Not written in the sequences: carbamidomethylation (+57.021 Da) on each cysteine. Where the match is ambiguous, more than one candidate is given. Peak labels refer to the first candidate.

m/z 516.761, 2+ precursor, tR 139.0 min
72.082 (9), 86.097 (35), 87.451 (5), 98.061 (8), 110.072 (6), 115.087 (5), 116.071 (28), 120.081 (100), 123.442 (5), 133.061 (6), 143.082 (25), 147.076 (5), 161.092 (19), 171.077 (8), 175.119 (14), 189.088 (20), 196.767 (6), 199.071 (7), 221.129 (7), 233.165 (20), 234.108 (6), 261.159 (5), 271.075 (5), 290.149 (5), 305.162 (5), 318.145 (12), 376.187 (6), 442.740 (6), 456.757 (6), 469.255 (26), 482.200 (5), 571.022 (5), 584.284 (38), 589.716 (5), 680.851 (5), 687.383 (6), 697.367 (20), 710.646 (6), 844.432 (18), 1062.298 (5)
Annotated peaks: 175.119: y1; 469.255: y3; 584.284: y4; 697.367: y5; 844.432: y6; 189.088: b2; 305.162: y2-NH3; 171.077: b2-H2O; 318.145: b3-H2O; 161.092: a2; 233.165: int(FL-CO); 261.159: int(FL); 376.187: int(FLD); 86.097: imm L/I; 120.081: imm F
Matches:
  STFLDFFR (prob. 99%)
Modified residues: none
Molecular formula: C50H69N11O13
Bonds covered: 5 of 7
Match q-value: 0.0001
From protein: Alanine--tRNA ligase (AARS, A0A8P4JY10)
Protein positions: 41-48
Order not fixed by the main ion series: S1-T2

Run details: The sample was obtained from Dicentrarchus labrax. Recorded for this sample: material: liver; time: 85 days of feeding. Enzymatic digestion was performed using trypsin. Analysis was carried out on Q Exactive.